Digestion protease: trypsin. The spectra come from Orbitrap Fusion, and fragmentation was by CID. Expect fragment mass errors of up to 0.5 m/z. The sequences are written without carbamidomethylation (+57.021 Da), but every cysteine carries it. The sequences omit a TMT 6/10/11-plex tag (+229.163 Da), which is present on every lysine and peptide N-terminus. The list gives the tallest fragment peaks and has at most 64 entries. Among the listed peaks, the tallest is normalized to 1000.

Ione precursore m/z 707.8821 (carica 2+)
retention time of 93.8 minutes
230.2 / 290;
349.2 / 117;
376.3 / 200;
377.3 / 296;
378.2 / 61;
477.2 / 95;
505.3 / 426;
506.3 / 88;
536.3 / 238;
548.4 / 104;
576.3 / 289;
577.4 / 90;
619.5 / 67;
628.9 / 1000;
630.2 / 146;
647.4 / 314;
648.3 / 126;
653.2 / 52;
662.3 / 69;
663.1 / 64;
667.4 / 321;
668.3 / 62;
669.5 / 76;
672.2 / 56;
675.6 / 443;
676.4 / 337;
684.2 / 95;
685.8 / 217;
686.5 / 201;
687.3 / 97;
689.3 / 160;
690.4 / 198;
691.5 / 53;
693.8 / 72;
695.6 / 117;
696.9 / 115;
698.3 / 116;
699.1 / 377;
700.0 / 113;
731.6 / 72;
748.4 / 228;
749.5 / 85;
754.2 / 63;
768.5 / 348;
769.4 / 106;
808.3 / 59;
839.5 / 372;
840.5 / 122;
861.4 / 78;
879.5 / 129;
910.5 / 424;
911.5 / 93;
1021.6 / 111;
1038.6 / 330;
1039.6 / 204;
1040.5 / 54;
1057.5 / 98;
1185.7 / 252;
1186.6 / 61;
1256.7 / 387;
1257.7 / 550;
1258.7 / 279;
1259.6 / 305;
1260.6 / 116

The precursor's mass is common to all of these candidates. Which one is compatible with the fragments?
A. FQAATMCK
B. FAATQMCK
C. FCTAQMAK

FQAATMCK, option A. Matching the b and y ions to the spectrum gives 13 for A, 8 for B and 4 for C.

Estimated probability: 99%
Ion assignments: a(1) (349.2) | y(1) (376.3) | b(1) (377.3) | b(1) 13C (378.2) | a(2) (477.2) | b(2) (505.3) | b(2) 13C (506.3) | y(2) (536.3) | a(3) (548.4) | b(3) (576.3) | b(3) 13C (577.4) | a(4) (619.5) | b(4) (647.4) | b(4) 13C (648.3) | y(3) (667.4) | y(3) 13C (668.3) | parent-H2O++ (699.1) | b(5)-NH3 (731.6) | b(5) (748.4) | b(5) 13C (749.5) | y(4) (768.5) | y(4) 13C (769.4) | y(5) (839.5) | y(5) 13C (840.5) | b(6)-H2O (861.4) | b(6) (879.5) | y(6) (910.5) | y(6) 13C (911.5) | y(7)-NH3 or b(7)-H2O (1021.6) | y(7) (1038.6) | b(7) (1039.6) | b(7) 13C (1040.5)